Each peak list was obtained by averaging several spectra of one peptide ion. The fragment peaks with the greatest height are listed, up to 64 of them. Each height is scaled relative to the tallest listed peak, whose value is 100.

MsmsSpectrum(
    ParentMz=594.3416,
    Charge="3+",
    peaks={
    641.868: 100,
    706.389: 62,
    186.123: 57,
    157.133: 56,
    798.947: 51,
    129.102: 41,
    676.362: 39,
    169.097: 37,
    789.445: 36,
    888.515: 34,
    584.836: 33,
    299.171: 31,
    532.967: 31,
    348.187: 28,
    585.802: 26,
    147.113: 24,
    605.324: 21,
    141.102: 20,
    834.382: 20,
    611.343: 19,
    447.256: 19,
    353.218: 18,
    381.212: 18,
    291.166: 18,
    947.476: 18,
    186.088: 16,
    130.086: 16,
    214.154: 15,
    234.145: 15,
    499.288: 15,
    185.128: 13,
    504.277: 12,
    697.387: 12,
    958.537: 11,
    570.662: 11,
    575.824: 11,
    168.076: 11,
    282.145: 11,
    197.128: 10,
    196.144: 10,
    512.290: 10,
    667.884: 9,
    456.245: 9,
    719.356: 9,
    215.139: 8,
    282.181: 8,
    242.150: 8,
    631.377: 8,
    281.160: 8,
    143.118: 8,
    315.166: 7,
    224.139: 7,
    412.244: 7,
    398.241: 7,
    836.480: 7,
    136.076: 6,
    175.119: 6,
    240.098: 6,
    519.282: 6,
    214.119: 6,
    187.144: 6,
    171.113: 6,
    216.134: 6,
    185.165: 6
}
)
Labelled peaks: 147.113 [y1 +K] | 234.145 [y2 +S] | 291.166 [y3 +G] | 348.187 [y4 +G] | 447.256 [y5 +V] | 631.377 [y7 +AI] | 958.537 [y10 +PMV] | 641.868 [y13++ +PAR] | 706.389 [y14++ +E] | 798.947 [y15++ +K[Carbamidomethyl]] | 532.967 [y15+++] | 570.662 [y16+++ +L] | 185.128 [b2 +AL] | 499.288 [b4 +K[Carbamidomethyl]E] | 412.244 [b7++ +PAR] | 575.824 [b10++ +PMV] | 611.343 [b11++ +A] | 667.884 [b12++ +I] | 129.102 [y1-H2O] | 130.086 [y1-NH3] | 216.134 [y2-H2O] | 697.387 [y14-H2O++] | 353.218 [b3-NH3] | 157.133 [a2] | 141.102 [internal PA-CO] | 143.118 [internal VA-CO] | 169.097 [internal PA] | 171.113 [internal VA] | 214.119 [internal VGG] | 315.166 [internal K[Carbamidomethyl]E] | 456.245 [internal ARPM] | 512.290 [internal PMVAI]
Top candidate: ALK[Carbamidomethyl]EPARPMVAIVGGSK
Chance of being right: 0.75
Alternative assignments: [Carbamidomethyl]-ALKEPARPMVAIVGGSK [0.15]; ALKE[Carbamidomethyl]PARPMVAIVGGSK [0.05]
The fragments leave the site open.
Protein: Phosphoglycerate kinase (pgk, P0A799)

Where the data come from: The sample under study is from Escherichia coli. The fragments were produced by HCD.